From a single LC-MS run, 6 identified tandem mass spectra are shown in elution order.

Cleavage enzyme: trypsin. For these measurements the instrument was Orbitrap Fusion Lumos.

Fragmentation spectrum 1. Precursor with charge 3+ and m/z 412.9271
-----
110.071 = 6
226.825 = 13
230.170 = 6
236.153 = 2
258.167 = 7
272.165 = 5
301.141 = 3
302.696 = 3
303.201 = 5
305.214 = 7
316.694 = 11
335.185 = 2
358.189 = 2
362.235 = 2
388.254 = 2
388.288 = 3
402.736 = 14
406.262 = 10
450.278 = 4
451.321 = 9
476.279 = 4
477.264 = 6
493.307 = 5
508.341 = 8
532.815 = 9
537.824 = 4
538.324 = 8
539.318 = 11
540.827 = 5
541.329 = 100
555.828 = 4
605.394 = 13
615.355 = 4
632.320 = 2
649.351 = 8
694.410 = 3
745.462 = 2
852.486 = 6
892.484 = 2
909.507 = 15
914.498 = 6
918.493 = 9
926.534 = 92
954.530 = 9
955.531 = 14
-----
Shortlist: {"[TMTpro]-GGGRPGK[TMTpro]": "90%"}
PTMs: a TMTpro tag on the N-terminus and a TMTpro tag on K7; Residues whose order the peaks leave open: none
Fragment assignments:
| m/z | ion |
|---|---|
| 303.201 | y3^2 |
| 305.214 | tag ion |
| 316.694 | b4^2 |
| 362.235 | b1 |
| 451.321 | y1 |
| 476.279 | b3 |
| 508.341 | y2 |
| 605.394 | y3 |
| 615.355 | b4-17 |

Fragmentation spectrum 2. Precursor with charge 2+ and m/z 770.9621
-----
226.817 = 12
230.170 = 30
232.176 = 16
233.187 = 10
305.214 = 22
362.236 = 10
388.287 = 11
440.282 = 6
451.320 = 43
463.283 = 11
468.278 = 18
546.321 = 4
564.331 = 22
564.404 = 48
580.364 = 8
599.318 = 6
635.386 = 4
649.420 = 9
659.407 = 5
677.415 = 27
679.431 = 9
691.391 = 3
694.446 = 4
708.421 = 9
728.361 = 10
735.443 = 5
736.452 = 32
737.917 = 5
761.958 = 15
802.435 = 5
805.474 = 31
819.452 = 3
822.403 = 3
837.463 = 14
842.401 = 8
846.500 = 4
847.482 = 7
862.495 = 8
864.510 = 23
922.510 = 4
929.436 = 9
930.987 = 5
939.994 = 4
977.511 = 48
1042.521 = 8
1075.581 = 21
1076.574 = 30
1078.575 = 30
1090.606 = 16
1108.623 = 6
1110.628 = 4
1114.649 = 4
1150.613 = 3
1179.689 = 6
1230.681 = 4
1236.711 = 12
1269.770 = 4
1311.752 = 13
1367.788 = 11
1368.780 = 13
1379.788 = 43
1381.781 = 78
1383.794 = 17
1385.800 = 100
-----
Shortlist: {"[TMTpro]-GTTLQGDLK[TMTpro]": "99%"}
PTMs: a TMTpro tag on the N-terminus and a TMTpro tag on K9; Residues whose order the peaks leave open: none
Fragment assignments:
| m/z | ion |
|---|---|
| 305.214 | tag ion |
| 362.236 | b1 |
| 451.320 | y1 |
| 463.283 | b2 |
| 546.321 | b3-18 |
| 564.331 | b3 |
| 564.404 | y2 |
| 649.420 | a4 |
| 659.407 | b4-18 |
| 677.415 | b4 |
| 679.431 | y3 |
| 736.452 | y4 |
| 761.958 | p-18^2 |
| 805.474 | b5 |
| 846.500 | y5-18 |
| 847.482 | y5-17 |
| 862.495 | b6 |
| 864.510 | y5 |
| 1090.606 | b8 |
| 1179.689 | y8 |
Likely also present: [TMTpro]-YMENSLK[TMTpro]EQEK[TMTpro] (3+), giving y2 580.364, b2 599.318, y3 708.421, b3 728.361, y4 837.463, b4 842.401, b5 929.436, b6 1042.521, y5 1269.770

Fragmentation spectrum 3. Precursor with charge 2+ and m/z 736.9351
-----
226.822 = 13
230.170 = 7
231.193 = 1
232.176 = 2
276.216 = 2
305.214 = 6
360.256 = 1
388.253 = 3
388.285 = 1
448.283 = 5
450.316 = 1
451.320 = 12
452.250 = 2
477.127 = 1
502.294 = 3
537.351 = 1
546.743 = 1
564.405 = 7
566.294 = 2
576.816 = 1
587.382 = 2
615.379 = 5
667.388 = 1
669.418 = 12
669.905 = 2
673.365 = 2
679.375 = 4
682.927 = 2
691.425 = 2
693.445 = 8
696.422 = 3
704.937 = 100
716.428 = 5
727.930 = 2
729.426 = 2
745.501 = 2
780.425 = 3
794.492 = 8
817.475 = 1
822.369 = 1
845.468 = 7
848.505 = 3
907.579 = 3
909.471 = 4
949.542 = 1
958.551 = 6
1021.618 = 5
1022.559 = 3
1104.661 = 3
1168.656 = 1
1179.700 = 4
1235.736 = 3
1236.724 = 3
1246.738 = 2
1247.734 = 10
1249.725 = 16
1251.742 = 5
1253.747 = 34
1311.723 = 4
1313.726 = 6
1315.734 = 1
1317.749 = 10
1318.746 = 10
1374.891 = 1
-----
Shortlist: {"[TMTpro]-M[Oxidation]NLTELK[TMTpro]": "95%"}
PTMs: a TMTpro tag on the N-terminus, oxidation on M1 and a TMTpro tag on K7; Residues whose order the peaks leave open: none
Fragment assignments:
| m/z | ion |
|---|---|
| 305.214 | tag ion |
| 451.320 | y1 |
| 452.250 | b1 |
| 502.294 | b2-64 |
| 564.405 | y2 |
| 566.294 | b2 |
| 615.379 | b3-64 |
| 679.375 | b3 |
| 693.445 | y3 |
| 704.937 | p-64^2 |
| 716.428 | b4-64 |
| 727.930 | p-18^2 |
| 780.425 | b4 |
| 794.492 | y4 |
| 845.468 | b5-64 |
| 907.579 | y5 |
| 909.471 | b5 |
| 958.551 | b6-64 |
| 1021.618 | y6 |
| 1022.559 | b6 |

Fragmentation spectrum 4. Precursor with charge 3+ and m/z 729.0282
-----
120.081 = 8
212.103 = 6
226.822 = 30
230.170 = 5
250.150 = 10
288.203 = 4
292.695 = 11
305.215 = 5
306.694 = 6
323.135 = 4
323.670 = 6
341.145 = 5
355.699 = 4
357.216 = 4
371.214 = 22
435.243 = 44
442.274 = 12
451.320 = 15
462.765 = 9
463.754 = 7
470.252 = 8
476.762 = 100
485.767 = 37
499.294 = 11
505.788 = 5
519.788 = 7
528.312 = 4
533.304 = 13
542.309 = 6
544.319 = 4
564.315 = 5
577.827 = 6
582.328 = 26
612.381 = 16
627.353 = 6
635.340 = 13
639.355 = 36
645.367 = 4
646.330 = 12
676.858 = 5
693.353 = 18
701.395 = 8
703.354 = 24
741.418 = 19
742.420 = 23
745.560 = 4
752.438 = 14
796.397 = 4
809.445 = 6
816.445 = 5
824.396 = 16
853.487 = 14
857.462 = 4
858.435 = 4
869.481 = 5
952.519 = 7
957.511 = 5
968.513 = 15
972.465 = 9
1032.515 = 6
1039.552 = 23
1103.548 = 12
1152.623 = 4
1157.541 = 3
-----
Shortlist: {"[TMTpro]-MQEMFGEATNPTIAQGR": "90%"}
PTMs: a TMTpro tag on the N-terminus; Residues whose order the peaks leave open: M1-Q2, F5-A8, T9-N10, I13-R17
Fragment assignments:
| m/z | ion |
|---|---|
| 120.081 | imm(F) |
| 305.215 | tag ion |
| 470.252 | y9-18^2 |
| 544.319 | y5 |
| 564.315 | b2 |
| 627.353 | y6-18 |
| 645.367 | y6 |
| 693.353 | b3 |
| 742.420 | y7 |
| 796.397 | a4 |
| 824.396 | b4 |
| 957.511 | y9 |
Likely also present: [TMTpro]-HGLEQTIADTLGPGGIM[Oxidation]R (3+), giving b2 499.294, b3 612.381, y6 646.330, y7 703.354, b4 741.418, y8 816.445, b5 869.481, y10 1032.515, y11 1103.548

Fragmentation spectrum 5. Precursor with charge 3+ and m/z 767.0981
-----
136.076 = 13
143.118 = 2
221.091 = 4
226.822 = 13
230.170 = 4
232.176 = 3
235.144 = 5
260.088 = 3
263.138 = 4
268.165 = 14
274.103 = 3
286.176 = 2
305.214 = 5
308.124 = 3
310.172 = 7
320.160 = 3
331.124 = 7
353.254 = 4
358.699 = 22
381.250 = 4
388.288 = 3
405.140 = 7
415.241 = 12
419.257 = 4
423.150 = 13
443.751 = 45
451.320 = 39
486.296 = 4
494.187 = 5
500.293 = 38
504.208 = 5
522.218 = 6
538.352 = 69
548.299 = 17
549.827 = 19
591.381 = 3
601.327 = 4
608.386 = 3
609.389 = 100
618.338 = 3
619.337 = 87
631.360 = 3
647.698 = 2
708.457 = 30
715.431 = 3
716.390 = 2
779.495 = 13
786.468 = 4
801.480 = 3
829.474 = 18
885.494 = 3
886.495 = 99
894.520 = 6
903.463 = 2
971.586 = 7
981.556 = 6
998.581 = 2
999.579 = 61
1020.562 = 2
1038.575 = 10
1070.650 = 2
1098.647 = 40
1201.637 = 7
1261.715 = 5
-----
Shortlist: {"[TMTpro]-NEAPLGIVYGSDAVASK[TMTpro]": "99%"}
PTMs: a TMTpro tag on the N-terminus and a TMTpro tag on K17; Residues whose order the peaks leave open: none
Fragment assignments:
| m/z | ion |
|---|---|
| 136.076 | imm(Y) |
| 221.091 | YG internal |
| 235.144 | VY-28 internal |
| 260.088 | GSD internal |
| 263.138 | VY internal |
| 268.165 | PLG internal |
| 274.103 | SDA internal |
| 305.214 | tag ion |
| 308.124 | YGS internal |
| 320.160 | VYG internal |
| 331.124 | GSDA internal |
| 381.250 | y5-18^2 |
| 419.257 | b1 |
| 423.150 | YGSD internal |
| 451.320 | y1 |
| 538.352 | y2 |
| 548.299 | b2 |
| 591.381 | y3-18 |
| 601.327 | y9^2 |
| 609.389 | y3 |
| 619.337 | b3 |
| 708.457 | y4 |
| 716.390 | b4 |
| 779.495 | y5 |
| 801.480 | a5 |
| 829.474 | b5 |
| 886.495 | b6 |
| 894.520 | y6 |
| 971.586 | a7 |
| 981.556 | y7 |
| 999.579 | b7 |
| 1020.562 | y8-18 |
| 1038.575 | y8 |
| 1070.650 | a8 |
| 1098.647 | b8 |
| 1201.637 | y9 |
| 1261.715 | b9 |

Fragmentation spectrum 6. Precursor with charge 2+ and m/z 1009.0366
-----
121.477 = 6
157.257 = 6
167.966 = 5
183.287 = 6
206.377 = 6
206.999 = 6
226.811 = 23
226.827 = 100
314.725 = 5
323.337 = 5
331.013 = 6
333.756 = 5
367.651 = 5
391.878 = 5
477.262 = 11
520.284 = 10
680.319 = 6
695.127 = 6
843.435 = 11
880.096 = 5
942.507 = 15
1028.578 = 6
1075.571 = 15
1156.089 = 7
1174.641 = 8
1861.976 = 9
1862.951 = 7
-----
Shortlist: {"[TMTpro]-GDWLLADVPPEPFTR": "90%"}
PTMs: a TMTpro tag on the N-terminus; Residues whose order the peaks leave open: G1-D2, W3-D7, P9-E11, P12-R15
Fragment assignments:
| m/z | ion |
|---|---|
| 477.262 | b2 |
| 520.284 | y4 |
| 843.435 | y7 |
| 942.507 | y8 |
| 1075.571 | b7 |
| 1174.641 | b8 |